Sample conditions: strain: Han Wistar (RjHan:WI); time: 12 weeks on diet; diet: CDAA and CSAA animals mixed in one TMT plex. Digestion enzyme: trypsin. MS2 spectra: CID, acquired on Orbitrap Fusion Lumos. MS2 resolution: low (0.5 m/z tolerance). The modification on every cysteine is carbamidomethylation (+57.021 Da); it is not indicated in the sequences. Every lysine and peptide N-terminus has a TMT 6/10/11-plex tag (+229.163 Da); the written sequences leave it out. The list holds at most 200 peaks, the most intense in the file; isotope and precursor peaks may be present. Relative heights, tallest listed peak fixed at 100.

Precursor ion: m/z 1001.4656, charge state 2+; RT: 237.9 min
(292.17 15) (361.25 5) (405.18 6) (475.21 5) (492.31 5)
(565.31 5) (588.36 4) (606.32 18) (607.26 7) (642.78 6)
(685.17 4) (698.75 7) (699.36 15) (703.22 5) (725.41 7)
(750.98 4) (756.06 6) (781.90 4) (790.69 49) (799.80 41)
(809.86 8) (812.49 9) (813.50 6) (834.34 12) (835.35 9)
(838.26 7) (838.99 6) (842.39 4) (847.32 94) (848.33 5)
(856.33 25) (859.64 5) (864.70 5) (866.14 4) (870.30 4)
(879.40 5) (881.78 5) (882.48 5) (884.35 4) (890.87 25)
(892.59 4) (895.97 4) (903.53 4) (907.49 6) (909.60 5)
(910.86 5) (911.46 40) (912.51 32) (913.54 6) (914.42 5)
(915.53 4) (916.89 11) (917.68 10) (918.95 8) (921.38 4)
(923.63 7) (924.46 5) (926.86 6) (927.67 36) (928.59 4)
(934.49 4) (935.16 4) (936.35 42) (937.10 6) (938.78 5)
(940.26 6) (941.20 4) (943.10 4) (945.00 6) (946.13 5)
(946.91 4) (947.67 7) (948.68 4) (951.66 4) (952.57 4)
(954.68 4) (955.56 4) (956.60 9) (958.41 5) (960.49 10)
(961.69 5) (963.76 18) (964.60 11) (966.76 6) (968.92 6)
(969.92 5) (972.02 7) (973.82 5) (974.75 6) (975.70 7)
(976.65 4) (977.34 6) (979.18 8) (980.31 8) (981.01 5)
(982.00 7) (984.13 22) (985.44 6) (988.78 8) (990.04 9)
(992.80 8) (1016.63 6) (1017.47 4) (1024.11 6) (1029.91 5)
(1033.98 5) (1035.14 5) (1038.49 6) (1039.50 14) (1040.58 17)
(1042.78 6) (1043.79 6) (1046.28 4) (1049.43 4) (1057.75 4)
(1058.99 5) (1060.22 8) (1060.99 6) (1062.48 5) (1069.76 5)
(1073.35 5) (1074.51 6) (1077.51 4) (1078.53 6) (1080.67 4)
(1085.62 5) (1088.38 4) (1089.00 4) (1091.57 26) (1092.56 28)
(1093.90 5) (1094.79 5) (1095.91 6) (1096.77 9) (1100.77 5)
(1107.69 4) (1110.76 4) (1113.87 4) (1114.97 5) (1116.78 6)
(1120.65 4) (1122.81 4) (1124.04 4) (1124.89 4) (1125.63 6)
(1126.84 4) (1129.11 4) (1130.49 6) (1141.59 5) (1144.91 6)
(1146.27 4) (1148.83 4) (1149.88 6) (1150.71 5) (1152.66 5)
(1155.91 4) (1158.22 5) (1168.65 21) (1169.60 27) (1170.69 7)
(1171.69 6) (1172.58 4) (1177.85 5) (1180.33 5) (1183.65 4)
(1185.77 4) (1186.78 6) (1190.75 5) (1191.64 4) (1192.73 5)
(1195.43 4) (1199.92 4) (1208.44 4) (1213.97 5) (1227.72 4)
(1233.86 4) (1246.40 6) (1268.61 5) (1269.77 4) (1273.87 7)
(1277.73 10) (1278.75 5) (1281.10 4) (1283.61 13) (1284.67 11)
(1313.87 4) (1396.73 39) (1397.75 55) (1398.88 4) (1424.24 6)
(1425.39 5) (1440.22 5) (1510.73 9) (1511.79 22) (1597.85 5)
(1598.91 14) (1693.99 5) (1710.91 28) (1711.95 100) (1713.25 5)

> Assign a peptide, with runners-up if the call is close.
MGFCSVQEDINSLCL, 99%

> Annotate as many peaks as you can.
{"911.46": "b6", "1396.73": "b10", "1710.91": "b13", "1091.57": "y9", "1168.65": "b8", "606.32": "y5", "292.17": "y2", "1039.50": "b7", "1283.61": "b9", "834.34": "y7", "1284.67": "b9 M+1", "1277.73": "y11", "1510.73": "b11", "812.49": "b5", "607.26": "y5 M+1", "725.41": "b4", "1074.51": "y9-NH3", "1597.85": "b12", "1278.75": "y11 M+1", "361.25": "b1", "492.31": "y4", "565.31": "b3", "588.36": "y5-H2O"}

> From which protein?
Hydroxymethylglutaryl-CoA synthase, mitochondrial (Hmgcs2, P22791), residues 93 to 107.

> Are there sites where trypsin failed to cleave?
No missed cleavages.

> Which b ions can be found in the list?
b1, b3, b4, b5, b6, b7, b8, b9, b10, b11, b12 and b13.

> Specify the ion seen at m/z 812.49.
m/z 812.49 is labelled b5, which refers to the first 5 residues (MGFCS), charge 1+.